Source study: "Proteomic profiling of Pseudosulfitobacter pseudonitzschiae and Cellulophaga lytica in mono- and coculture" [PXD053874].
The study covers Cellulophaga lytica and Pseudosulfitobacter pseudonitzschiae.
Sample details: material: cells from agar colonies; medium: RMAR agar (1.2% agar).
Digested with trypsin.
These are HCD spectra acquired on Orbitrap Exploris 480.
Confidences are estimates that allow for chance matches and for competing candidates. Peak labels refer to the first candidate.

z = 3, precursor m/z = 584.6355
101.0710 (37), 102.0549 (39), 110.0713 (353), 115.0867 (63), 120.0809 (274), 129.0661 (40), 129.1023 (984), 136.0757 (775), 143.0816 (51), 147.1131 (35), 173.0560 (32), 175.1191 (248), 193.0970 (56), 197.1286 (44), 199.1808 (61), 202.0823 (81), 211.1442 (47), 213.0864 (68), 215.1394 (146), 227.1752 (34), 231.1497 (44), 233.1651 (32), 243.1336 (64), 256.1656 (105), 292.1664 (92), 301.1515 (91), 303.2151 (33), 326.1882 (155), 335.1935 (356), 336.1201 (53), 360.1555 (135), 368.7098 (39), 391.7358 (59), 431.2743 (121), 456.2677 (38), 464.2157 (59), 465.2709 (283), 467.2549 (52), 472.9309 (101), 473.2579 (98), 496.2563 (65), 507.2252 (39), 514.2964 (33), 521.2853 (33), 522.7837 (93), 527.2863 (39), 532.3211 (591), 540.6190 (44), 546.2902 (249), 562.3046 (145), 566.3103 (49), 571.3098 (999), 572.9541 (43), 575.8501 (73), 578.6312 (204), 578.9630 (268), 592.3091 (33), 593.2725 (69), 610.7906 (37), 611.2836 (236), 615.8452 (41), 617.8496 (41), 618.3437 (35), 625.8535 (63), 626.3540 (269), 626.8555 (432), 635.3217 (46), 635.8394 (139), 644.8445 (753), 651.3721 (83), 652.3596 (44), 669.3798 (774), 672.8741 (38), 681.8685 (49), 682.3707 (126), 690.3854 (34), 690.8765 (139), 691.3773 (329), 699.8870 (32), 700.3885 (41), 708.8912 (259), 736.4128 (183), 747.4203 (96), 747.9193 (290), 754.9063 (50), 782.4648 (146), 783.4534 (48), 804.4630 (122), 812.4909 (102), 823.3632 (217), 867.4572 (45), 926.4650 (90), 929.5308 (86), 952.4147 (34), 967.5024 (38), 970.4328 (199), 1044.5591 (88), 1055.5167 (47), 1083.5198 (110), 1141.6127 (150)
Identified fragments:
175.1191,y1 +R
303.2151,y2 +K
431.2743,y3 +Q
532.3211,y4 +T
669.3798,y5 +H
335.1935,y5 2+
782.4648,y6 +I
391.7358,y6 2+
929.5308,y7 +F
465.2709,y7 2+
1044.5591,y8 +D
522.7837,y8 2+
1141.6127,y9 +P
571.3098,y9 2+
644.8445,y10 2+ +F
708.8912,y11 2+ +K
472.9309,y11 3+
527.2863,y12 3+ +Y
546.2902,y13 3+ +G
173.0560,b2 +DG
336.1201,b3 +Y
464.2157,b4 +K
611.2836,b5 +F
823.3632,b7 +PD
970.4328,b8 +F
1083.5198,b9 +I
610.7906,b10 2+ +H
651.3721,y5-H2O
652.3596,y5-NH3
326.1882,y5-H2O 2+
456.2677,y7-H2O 2+
562.3046,y9-H2O 2+
635.8394,y10-H2O 2+
699.8870,y11-H2O 2+
593.2725,b5-H2O
952.4147,b8-H2O
1055.5167,a9
578.6312,prec-H2O 3+
578.9630,prec-NH3 3+
213.0864,int(PD)
292.1664,int(YK)
360.1555,int(FPD)
496.2563,int(GYKF)
507.2252,int(FPDF)
101.0710,immonium Q
110.0713,immonium H
120.0809,immonium F
136.0757,immonium Y
700.3885,y11-H2O 2+ iso1
Sequences that fit:
- DGYKFPDFIHTQKR | almost certain
Elemental formula: C81H118N22O22; Precursor error: +3.2 ppm; Bonds covered: 13 of 13; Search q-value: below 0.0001; Stretches of unproven order: none